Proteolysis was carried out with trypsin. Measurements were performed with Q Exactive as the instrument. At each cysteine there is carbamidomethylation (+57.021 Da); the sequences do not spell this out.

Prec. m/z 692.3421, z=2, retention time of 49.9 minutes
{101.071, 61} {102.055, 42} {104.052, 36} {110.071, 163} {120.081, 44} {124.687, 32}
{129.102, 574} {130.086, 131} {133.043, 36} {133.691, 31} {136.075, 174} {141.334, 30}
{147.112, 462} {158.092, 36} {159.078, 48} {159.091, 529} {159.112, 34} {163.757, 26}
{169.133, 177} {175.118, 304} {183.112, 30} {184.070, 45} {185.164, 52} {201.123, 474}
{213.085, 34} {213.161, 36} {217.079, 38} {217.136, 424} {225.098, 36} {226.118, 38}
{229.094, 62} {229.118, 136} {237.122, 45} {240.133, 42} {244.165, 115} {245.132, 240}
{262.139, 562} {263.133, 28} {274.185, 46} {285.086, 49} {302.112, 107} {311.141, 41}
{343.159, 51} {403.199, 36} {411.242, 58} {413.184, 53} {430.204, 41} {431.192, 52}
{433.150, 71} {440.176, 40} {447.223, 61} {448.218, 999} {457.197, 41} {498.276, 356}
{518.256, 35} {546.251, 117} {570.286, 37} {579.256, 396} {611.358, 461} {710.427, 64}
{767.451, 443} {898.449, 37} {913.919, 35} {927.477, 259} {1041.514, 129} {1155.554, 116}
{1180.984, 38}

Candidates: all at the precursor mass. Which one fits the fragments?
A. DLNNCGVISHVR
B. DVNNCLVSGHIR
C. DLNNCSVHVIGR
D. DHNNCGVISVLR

A, which is DLNNCGVISHVR. Matched b and y ions: 13 for A, 1 for B, 8 for C and 1 for D.

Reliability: 99%
Matched peaks:
* 110.071 = imm. H
* 133.043 = imm. C(cam)
* 158.092 = y1-NH3
* 175.118 = y1
* 201.123 = a2
* 229.118 = b2
* 274.185 = y2
* 343.159 = b3
* 411.242 = y3
* 440.176 = b4-NH3
* 457.197 = b4
* 498.276 = y4
* 611.358 = y5
* 710.427 = y6
* 767.451 = y7
* 927.477 = y8
* 1041.514 = y9
* 1155.554 = y10